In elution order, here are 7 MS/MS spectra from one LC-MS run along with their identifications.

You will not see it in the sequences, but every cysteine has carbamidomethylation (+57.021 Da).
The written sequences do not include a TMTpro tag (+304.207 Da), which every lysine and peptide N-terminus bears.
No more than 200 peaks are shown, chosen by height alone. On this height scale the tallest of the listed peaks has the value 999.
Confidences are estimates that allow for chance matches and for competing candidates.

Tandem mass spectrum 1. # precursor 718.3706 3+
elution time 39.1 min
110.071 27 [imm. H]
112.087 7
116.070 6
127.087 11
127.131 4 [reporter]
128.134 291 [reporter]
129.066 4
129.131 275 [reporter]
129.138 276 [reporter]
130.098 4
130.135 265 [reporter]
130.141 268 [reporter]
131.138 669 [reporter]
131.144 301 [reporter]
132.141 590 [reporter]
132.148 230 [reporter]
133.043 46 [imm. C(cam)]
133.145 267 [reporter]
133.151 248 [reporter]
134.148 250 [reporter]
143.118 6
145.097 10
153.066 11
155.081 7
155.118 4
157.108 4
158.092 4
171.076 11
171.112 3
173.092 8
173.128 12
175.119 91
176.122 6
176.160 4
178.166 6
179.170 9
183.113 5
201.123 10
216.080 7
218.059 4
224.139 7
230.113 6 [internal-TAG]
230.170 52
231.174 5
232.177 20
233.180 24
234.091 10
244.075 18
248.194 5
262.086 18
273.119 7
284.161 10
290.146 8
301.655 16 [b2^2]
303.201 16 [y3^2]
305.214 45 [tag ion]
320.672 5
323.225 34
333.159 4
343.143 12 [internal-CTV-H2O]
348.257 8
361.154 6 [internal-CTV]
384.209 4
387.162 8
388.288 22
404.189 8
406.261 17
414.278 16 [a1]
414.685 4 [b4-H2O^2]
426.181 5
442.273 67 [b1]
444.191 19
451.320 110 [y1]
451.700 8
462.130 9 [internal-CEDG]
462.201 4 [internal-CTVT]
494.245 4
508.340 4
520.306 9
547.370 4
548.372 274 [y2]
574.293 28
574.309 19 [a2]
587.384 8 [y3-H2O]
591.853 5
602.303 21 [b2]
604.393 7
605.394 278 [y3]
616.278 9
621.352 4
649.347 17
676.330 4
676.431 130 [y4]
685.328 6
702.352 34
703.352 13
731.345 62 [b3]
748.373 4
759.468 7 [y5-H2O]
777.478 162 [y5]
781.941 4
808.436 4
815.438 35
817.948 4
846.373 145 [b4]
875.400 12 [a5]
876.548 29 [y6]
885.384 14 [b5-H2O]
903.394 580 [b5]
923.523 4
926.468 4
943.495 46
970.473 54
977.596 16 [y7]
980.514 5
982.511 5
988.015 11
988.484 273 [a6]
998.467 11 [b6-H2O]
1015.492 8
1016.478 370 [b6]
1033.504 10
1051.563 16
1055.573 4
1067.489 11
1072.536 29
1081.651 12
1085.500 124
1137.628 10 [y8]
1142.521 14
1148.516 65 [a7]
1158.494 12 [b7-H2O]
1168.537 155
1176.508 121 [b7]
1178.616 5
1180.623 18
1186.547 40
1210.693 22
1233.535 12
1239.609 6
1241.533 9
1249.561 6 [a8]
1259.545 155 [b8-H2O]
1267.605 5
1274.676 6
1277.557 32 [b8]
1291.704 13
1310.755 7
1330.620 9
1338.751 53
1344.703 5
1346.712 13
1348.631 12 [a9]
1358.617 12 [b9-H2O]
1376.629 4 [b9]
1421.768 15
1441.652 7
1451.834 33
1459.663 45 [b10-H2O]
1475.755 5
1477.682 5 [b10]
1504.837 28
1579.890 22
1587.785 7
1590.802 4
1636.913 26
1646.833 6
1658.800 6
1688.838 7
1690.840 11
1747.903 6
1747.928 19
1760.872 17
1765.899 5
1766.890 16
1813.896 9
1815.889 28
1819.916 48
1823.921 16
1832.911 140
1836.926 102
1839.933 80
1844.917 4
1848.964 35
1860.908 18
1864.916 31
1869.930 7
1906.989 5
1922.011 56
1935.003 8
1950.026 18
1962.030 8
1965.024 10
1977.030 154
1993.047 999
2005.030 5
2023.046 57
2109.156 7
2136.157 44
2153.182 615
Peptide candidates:
#1 HCEDGICTVTAGPK [high]
Probable second peptide in the scan: TNEKEQLQGLNDR, 3+, precursor 718.40. Ions: 175.119: y1, 290.146: y2, 404.189: y3, 520.306: b2, 574.293: y5, 649.347: b3, 702.352: y6, 815.438: y7, 943.495: y8, 1072.536: y9, 1081.651: b4, 1210.693: b5, 1338.751: b6, 1451.834: b7, 1504.837: y10, 1579.890: b8, 1636.913: b9, 1747.928: y12

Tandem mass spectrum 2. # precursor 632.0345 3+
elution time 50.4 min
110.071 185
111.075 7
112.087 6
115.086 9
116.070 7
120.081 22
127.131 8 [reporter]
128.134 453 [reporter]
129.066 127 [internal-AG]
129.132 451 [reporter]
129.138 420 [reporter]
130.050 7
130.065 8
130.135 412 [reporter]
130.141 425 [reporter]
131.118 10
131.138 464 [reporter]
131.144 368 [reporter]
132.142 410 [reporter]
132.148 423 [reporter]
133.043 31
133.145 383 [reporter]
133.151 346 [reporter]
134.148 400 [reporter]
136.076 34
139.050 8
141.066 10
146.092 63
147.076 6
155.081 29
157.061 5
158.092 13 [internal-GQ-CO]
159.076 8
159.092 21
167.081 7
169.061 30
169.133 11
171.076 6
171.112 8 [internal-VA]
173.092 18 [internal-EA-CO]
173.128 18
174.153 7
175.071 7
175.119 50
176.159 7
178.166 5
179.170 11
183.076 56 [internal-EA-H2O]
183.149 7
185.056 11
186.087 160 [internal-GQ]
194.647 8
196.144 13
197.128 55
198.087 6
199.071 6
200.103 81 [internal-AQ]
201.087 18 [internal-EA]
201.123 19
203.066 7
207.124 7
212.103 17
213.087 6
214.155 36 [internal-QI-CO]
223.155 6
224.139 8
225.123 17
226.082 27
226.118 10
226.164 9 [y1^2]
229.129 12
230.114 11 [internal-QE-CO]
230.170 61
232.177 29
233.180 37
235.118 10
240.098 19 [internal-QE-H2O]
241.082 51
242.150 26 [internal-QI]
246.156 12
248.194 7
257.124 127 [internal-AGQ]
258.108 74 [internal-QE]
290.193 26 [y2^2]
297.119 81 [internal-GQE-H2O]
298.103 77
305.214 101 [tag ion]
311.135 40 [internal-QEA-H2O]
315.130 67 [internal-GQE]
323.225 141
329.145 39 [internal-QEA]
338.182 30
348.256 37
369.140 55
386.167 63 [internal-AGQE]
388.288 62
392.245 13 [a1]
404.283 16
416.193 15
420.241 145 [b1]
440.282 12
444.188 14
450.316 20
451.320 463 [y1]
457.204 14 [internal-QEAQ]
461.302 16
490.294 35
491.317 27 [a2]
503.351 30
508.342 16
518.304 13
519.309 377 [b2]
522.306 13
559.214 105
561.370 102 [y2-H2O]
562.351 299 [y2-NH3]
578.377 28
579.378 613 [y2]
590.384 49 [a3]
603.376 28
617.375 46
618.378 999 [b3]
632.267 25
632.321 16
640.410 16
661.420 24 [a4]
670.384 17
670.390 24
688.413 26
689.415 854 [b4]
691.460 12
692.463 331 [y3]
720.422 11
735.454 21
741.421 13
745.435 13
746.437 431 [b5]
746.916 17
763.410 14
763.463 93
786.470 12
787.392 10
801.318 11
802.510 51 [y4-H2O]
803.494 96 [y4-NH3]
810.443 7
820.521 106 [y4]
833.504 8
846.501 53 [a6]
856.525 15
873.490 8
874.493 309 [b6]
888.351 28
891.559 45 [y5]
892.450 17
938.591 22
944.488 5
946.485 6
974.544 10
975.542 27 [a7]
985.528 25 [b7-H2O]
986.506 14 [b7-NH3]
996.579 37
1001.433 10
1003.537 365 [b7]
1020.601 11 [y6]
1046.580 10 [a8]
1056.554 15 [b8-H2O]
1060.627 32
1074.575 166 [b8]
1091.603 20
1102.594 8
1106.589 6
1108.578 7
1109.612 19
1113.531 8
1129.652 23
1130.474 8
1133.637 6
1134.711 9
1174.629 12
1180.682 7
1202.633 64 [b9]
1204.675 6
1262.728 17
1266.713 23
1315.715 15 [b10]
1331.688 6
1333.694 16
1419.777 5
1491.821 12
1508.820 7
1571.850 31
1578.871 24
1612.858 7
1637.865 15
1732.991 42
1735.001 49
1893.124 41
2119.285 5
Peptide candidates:
#1 DVVAGQEAQIQK [high]

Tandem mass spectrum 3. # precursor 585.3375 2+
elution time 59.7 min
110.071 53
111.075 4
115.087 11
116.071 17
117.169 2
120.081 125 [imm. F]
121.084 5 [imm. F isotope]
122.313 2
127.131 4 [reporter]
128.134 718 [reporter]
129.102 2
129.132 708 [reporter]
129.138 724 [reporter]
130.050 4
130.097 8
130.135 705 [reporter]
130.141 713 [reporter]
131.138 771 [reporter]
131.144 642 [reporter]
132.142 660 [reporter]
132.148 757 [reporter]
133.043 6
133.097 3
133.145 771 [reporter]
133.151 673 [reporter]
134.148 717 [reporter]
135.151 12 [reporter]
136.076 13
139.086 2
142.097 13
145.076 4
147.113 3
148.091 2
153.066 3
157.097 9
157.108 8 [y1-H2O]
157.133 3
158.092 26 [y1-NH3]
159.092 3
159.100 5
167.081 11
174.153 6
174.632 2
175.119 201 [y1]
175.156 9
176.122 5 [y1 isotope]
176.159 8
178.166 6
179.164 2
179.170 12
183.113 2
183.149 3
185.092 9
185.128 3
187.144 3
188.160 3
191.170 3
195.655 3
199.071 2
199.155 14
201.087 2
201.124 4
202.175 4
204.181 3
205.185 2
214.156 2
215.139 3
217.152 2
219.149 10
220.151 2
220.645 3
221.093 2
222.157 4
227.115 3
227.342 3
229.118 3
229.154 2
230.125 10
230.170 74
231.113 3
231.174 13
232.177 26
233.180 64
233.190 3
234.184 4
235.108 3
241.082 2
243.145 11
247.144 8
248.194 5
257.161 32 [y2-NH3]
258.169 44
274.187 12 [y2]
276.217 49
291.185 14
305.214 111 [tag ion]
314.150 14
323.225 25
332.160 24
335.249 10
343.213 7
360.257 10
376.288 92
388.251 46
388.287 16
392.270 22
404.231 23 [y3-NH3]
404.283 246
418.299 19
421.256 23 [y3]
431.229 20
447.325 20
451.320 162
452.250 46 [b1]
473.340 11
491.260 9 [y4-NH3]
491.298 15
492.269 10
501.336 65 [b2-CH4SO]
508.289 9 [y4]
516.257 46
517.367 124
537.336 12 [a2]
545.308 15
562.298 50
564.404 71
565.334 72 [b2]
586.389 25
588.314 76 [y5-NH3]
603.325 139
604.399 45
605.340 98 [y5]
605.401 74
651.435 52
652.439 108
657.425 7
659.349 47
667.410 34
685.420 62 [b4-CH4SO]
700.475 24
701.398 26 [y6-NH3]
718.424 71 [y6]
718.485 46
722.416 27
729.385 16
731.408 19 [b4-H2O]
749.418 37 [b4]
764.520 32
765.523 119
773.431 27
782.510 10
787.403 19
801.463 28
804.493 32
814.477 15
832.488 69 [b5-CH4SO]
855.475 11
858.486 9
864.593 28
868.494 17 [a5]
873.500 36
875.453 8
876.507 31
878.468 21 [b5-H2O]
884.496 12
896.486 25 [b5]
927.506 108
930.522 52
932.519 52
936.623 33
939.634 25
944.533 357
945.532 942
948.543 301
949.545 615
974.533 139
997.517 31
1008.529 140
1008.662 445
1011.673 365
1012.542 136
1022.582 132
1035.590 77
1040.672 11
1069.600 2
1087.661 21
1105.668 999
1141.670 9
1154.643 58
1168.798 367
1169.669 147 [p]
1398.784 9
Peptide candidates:
#1 M(+15.99)LPSFVR [fairly high]

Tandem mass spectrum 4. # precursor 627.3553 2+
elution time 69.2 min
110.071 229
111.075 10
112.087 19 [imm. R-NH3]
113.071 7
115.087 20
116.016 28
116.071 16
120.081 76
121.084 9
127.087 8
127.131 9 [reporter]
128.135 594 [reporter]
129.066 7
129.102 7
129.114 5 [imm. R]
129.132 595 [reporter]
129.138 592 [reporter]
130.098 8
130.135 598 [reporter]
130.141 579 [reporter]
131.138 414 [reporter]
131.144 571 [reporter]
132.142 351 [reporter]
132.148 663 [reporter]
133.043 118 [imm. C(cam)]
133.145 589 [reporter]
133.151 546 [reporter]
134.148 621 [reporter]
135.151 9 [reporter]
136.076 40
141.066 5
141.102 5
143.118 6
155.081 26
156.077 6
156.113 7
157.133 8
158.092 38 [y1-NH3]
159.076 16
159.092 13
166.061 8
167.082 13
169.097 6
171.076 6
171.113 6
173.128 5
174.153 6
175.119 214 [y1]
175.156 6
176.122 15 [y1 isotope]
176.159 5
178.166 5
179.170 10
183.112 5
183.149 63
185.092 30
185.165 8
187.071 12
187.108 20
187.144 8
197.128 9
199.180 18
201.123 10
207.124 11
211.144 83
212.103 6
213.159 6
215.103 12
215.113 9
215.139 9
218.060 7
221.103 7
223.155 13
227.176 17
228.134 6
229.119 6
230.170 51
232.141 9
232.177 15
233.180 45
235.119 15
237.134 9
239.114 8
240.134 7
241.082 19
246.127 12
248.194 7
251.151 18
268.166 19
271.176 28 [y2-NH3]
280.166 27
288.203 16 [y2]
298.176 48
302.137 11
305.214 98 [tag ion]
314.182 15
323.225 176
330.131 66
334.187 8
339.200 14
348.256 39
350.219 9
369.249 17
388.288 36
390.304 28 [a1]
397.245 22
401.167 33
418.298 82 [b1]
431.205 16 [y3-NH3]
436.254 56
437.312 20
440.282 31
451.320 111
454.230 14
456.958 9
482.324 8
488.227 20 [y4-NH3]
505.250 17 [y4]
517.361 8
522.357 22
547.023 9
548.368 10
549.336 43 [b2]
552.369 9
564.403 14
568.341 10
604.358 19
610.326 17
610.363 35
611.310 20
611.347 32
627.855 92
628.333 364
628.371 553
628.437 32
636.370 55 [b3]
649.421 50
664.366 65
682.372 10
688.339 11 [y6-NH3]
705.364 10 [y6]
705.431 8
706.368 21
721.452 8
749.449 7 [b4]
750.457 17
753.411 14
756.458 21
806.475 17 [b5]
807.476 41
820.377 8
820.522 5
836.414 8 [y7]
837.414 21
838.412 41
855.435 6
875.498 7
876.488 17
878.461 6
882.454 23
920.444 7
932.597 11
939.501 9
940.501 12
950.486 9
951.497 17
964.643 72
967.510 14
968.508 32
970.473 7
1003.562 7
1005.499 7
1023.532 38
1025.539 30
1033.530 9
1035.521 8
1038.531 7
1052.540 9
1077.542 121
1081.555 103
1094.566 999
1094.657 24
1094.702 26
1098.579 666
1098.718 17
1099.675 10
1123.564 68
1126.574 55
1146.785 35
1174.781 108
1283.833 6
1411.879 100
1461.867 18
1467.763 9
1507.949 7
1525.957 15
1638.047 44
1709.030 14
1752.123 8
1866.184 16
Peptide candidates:
#1 LMSLGCIR [fairly high]

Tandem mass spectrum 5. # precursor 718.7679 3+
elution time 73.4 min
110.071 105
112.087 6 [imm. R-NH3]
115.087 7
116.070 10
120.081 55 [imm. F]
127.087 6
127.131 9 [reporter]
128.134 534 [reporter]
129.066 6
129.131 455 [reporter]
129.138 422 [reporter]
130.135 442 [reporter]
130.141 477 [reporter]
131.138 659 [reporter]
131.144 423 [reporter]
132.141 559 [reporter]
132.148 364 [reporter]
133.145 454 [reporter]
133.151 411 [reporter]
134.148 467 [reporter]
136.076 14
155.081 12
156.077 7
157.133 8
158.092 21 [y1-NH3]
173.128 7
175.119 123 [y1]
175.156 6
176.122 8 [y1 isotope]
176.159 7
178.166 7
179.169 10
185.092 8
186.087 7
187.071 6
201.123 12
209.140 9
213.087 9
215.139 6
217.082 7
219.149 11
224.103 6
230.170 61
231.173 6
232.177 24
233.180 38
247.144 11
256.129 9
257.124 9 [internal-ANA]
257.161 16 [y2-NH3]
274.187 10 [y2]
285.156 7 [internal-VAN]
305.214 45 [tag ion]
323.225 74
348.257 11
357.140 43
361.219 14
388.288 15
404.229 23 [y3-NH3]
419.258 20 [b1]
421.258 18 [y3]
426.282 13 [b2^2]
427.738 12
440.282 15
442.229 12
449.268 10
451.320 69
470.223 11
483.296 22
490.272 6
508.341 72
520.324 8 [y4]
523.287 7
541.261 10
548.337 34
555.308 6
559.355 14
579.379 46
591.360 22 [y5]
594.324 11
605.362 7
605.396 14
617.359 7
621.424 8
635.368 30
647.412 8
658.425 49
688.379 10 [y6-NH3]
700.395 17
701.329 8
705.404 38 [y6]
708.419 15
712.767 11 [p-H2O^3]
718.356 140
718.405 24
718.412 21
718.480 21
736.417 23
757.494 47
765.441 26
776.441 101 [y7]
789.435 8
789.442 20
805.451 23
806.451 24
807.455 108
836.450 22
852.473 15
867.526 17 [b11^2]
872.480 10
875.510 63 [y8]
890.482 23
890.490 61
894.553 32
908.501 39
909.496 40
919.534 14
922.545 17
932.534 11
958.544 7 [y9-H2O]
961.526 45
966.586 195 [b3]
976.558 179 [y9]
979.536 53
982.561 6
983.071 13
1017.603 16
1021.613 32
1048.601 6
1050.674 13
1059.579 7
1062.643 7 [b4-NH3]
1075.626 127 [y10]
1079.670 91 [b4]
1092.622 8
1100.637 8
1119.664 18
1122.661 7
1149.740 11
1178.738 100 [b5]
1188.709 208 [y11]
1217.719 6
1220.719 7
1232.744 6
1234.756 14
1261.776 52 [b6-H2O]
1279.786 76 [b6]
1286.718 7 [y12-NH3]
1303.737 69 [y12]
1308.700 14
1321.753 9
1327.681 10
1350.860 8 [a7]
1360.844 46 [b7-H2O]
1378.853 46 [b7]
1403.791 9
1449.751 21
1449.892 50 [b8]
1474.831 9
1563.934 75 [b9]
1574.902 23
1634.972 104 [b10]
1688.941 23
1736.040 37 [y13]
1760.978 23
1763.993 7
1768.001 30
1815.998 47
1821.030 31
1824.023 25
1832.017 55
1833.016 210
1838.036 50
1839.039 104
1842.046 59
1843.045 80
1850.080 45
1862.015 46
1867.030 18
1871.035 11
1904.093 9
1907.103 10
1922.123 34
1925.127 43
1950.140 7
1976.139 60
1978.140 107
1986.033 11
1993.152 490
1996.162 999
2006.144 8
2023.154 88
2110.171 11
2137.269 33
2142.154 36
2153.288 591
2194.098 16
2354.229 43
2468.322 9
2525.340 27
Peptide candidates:
#1 NKDIVTVANAVFVR [high]

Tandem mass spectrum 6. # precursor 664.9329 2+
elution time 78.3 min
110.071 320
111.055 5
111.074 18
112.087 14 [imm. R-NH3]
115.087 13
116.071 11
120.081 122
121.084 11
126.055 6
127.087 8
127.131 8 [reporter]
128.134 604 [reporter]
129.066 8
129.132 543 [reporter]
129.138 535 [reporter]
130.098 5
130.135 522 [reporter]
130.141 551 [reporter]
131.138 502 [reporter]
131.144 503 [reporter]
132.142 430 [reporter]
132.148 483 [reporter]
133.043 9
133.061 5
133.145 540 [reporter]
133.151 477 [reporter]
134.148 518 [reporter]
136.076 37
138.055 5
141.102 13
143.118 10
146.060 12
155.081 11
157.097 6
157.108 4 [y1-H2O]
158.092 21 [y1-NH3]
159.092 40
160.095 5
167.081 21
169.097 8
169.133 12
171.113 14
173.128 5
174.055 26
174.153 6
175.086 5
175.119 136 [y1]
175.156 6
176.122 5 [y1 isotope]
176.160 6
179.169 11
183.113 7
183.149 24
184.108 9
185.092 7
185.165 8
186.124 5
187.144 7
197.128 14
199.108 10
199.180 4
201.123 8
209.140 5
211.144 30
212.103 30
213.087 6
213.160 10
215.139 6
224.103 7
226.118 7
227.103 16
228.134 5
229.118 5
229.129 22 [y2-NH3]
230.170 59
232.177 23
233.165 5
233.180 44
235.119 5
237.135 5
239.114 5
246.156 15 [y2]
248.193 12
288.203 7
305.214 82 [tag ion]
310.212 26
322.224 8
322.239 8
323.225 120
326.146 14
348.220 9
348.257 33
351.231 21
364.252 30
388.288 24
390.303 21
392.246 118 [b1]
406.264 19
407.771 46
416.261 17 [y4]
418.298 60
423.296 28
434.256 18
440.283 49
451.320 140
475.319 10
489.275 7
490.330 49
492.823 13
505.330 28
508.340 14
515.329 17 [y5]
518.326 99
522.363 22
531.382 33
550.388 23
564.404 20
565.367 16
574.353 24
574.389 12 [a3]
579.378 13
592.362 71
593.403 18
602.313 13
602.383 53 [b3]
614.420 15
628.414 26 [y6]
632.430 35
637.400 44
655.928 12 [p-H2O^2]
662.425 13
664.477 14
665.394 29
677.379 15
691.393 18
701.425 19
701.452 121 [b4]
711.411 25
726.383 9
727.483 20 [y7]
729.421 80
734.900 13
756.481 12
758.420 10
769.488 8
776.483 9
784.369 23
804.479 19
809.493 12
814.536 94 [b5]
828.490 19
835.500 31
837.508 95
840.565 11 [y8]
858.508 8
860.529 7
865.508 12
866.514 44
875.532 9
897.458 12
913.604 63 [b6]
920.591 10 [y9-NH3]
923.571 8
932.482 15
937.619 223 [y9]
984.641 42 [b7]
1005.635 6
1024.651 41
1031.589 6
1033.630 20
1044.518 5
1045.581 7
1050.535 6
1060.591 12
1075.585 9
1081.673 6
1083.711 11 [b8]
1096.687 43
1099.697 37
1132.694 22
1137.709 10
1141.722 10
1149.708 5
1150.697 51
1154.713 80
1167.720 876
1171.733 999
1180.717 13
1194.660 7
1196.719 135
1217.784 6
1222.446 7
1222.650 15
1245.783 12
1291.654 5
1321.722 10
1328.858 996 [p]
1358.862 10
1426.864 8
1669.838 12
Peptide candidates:
#1 SPLVLVAVAR [fairly high]
Probable second peptide in the scan: IFVNGIFIGGAADTHR, 3+, precursor 664.70. Ions: 565.367: b2, 784.369: y8, 835.500: b5, 897.458: y9, 1044.518: y10

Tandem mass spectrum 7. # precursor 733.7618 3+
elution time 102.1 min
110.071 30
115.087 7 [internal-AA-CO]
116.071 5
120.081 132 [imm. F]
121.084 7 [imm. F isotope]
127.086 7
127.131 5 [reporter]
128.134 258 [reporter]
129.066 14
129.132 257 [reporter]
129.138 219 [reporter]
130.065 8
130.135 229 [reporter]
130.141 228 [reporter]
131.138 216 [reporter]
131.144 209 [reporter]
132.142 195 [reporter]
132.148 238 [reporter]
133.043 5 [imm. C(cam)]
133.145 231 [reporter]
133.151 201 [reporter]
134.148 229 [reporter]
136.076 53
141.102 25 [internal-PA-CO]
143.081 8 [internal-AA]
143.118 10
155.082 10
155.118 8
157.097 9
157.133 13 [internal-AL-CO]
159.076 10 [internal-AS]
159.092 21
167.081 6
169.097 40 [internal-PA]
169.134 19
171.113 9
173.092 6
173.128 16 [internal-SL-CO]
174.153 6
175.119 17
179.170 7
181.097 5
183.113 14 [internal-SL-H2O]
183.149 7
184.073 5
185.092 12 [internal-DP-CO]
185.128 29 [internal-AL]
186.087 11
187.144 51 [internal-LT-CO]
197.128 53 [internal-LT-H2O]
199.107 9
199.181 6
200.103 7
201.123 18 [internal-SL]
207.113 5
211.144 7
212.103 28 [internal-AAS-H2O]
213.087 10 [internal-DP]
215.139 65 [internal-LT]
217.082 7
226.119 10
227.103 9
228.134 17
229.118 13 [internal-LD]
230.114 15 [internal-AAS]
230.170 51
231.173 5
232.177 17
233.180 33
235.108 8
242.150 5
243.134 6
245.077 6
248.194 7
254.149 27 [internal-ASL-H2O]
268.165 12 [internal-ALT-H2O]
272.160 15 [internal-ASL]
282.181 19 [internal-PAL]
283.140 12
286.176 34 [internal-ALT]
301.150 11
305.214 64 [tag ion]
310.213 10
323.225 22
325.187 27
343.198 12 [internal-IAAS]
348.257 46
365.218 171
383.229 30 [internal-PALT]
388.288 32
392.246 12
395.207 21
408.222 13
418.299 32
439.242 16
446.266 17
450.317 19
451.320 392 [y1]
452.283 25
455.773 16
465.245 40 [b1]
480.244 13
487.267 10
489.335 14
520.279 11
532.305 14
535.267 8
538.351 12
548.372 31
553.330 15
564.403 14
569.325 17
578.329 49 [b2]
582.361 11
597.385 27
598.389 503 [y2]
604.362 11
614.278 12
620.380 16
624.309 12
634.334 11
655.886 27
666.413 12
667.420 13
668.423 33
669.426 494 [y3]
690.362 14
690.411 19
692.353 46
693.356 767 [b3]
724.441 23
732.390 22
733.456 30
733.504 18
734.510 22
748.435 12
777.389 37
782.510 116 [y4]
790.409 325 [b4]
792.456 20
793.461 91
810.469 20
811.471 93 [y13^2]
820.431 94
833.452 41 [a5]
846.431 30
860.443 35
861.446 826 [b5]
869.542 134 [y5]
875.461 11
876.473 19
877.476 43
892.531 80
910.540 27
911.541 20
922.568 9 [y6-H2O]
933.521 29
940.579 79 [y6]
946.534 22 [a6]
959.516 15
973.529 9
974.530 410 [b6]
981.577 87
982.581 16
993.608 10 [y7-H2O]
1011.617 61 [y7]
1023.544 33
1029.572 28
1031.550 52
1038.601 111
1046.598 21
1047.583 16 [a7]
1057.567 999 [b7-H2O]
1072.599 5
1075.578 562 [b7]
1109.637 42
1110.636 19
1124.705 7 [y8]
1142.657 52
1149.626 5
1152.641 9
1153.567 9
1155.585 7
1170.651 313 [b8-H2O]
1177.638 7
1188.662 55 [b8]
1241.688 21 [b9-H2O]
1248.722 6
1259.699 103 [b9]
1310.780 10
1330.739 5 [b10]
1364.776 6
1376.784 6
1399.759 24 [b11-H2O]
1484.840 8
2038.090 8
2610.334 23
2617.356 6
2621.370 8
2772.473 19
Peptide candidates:
#1 CLDPALTIAASLAFK [high]

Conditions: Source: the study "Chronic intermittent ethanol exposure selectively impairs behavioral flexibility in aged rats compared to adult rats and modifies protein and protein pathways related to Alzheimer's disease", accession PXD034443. Origin (species): Rattus norvegicus. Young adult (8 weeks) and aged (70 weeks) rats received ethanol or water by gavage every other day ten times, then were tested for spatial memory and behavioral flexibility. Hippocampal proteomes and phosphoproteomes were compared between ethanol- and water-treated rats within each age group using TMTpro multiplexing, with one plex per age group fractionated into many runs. Conditions of this sample: material: hippocampus; time: aged (70 weeks old at start); tmt mix: ethanol gavage and water gavage rats; fraction: 20. The proteins were cleaved with trypsin. Spectra were acquired on Q Exactive HF.